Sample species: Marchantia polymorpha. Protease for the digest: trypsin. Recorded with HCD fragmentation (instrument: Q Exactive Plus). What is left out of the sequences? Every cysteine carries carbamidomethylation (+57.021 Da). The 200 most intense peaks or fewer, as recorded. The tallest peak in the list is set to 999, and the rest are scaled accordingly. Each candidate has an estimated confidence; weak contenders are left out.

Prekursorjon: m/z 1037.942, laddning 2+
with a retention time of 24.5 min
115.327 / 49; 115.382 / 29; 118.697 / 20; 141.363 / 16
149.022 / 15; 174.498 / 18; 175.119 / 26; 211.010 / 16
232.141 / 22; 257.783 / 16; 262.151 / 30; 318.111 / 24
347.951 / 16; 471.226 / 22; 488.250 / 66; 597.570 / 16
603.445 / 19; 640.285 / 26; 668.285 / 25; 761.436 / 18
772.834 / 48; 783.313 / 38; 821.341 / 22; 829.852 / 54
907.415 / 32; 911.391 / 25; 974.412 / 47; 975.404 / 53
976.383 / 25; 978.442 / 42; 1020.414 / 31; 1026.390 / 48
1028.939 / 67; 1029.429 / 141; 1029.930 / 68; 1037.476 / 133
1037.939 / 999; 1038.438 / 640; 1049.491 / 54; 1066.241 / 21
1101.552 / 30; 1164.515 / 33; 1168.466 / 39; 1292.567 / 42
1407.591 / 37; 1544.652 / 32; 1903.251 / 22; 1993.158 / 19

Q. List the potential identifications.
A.
1) MGEVNHDQDAAGSSSTPESR (prob. 0.99)

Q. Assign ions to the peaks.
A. 175.119 (y1) | 262.151 (y2) | 318.111 (b3) | 471.226 (y4-NH3) | 488.250 (y4) | 640.285 (a6) | 668.285 (b6) | 772.834 (y15 2+) | 783.313 (b7) | 821.341 (y16-NH3 2+) | 829.852 (y16 2+) | 907.415 (y9) | 978.442 (y10) | 1026.390 (b9) | 1028.939 (precursor-H2O 2+) | 1029.429 (precursor-NH3 2+) | 1029.930 (precursor-NH3 2+ isotope) | 1037.939 (precursor 2+) | 1038.438 (precursor 2+ isotope) | 1049.491 (y11) | 1164.515 (y12) | 1168.466 (b11) | 1292.567 (y13) | 1407.591 (y14) | 1544.652 (y15)

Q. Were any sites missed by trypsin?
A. No.

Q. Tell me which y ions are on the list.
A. y1, y2, y4, y9, y10, y11, y12, y13, y14, y15 and y16.

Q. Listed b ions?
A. b3, b6, b7, b9 and b11.